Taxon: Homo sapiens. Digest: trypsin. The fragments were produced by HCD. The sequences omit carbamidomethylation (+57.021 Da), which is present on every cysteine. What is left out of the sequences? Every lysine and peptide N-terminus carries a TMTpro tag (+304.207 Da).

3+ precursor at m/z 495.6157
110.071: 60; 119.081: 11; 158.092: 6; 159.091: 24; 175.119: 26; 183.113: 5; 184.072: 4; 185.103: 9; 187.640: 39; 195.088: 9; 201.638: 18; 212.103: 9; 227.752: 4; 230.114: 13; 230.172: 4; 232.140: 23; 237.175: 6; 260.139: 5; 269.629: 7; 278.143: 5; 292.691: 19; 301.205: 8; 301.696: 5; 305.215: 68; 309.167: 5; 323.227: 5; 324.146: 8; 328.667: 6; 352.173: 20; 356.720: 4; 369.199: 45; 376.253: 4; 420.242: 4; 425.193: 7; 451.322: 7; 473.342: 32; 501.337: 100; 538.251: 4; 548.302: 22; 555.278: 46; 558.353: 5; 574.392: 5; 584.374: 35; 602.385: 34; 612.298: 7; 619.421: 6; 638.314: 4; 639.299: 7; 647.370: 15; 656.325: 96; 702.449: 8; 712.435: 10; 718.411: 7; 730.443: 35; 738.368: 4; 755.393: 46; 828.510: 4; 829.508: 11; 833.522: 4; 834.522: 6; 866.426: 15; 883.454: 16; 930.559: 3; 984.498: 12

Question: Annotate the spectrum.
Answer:
b2: 501.337
y5: 656.325
whole tag: 305.215
imm H: 110.071
y6: 755.393
y4: 555.278
y3: 369.199
b3-H2O: 584.374
b4: 730.443
b3: 602.385
a2: 473.342
y1: 175.119
imm W: 159.091
y2: 232.140
y3-NH3: 352.173
y7: 883.454
y7-NH3: 866.426
int. TQ: 230.114
y8: 984.498
b5: 829.508
b4-H2O: 712.435
y3^2: 185.103
int. HG: 195.088
int. TQ-H2O: 212.103
int. WH: 324.146
a4: 702.449
int. TWH: 425.193
y4-NH3^2: 269.629
y5-NH3: 639.299
y1-NH3: 158.092
y5^2: 328.667
y4^2: 278.143
a3: 574.392
y5-H2O: 638.314
y4-NH3: 538.251
y6-NH3: 738.368
b6: 930.559

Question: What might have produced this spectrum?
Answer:
1) PVTQVTWHGR (0.99)

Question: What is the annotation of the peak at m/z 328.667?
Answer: Assignment for m/z 328.667: y5^2, i.e. the last 5 residues (TWHGR), charge 2+.

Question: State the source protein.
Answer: Ribosome biogenesis protein BOP1 (BOP1, Q14137), residues 536 to 545.

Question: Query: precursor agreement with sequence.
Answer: m/z (calc) = 495.6146; error = +2.2 ppm.

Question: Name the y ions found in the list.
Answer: y1, y2, y3, y4, y5, y6, y7 and y8.